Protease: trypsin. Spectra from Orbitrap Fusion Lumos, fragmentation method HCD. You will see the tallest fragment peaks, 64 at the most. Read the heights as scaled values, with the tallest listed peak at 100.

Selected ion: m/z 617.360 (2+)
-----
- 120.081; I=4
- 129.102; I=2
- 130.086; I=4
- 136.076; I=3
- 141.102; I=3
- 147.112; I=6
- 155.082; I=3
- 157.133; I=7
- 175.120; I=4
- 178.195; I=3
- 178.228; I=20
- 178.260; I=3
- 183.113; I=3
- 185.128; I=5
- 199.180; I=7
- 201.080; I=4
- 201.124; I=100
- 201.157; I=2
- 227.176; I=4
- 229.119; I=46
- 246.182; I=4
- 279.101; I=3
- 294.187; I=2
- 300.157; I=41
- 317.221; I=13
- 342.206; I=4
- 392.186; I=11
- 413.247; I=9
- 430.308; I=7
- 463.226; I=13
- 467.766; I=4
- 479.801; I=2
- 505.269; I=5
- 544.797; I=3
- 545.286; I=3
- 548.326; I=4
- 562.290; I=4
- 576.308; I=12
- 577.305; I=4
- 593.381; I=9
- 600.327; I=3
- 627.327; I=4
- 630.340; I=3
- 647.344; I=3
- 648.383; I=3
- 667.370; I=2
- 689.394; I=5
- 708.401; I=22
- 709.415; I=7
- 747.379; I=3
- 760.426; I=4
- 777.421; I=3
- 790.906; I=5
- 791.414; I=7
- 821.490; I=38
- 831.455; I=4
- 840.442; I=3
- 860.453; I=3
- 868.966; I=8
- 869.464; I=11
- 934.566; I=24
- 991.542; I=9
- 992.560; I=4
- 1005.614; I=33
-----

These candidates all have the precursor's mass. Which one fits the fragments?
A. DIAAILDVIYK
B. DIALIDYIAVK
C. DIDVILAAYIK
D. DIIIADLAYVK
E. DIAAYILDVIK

DIALIDYIAVK, option B. How many b and y ions does each candidate match? 5 for A, 11 for B, 3 for C, 6 for D and 8 for E.

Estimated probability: 99%
Matched peaks: 147.11 y1 +K; 246.18 y2 +V; 317.22 y3 +A; 430.31 y4 +I; 593.38 y5 +Y; 708.40 y6 +D; 821.49 y7 +I; 934.57 y8 +L; 1005.61 y9 +A; 229.12 b2 +DI; 300.16 b3 +A; 413.25 b4 +L; 129.10 y1-H2O; 130.09 y1-NH3; 201.12 a2; 157.13 int IA-CO; 185.13 int IA; 199.18 int LI-CO; 227.18 int LI; 279.10 int DY; 342.21 int LID; 392.19 int IDY; 463.23 int DYIA; 505.27 int LIDY; 136.08 Y immonium